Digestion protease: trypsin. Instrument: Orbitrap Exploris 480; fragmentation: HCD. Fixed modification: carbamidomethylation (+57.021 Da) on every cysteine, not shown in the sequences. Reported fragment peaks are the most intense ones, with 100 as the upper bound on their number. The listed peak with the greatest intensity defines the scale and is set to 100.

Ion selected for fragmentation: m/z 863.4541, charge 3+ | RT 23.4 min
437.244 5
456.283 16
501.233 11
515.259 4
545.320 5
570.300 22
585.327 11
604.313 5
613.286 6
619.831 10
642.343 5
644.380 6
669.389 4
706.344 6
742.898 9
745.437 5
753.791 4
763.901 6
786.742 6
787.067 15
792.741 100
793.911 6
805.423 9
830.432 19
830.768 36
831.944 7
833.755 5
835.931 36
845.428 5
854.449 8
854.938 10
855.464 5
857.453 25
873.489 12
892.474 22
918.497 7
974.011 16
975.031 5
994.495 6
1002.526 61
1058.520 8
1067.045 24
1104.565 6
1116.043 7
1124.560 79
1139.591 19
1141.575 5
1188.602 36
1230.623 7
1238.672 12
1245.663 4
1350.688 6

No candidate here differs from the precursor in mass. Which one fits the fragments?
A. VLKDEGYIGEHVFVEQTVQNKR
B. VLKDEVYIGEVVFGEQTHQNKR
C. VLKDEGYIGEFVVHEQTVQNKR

C. Matched b and y ions: 20 for A, 8 for B and 25 for C.

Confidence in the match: 99%
Peak labels:
mz,ion
792.741,y20^3+
1124.560,y19^2+
1002.526,y8
1188.602,y20^2+
830.768,y21^3+ M+1
835.931,y14^2+
857.453,p-18^3+
1067.045,y18^2+
570.300,y9^2+
892.474,y15^2+
1139.591,y9
830.432,y21^3+
456.283,b4
974.011,y16^2+
873.489,y7
1238.672,y10
585.327,b5
619.831,y10^2+
742.898,y12^2+
805.423,b7
1058.520,y18-17^2+
918.497,b8
1116.043,y19-17^2+
644.380,y5
793.911,b14^2+
1104.565,b10
1350.688,b12
855.464,y7-18
545.320,y4
642.343,b6
745.437,y6
437.244,y7^2+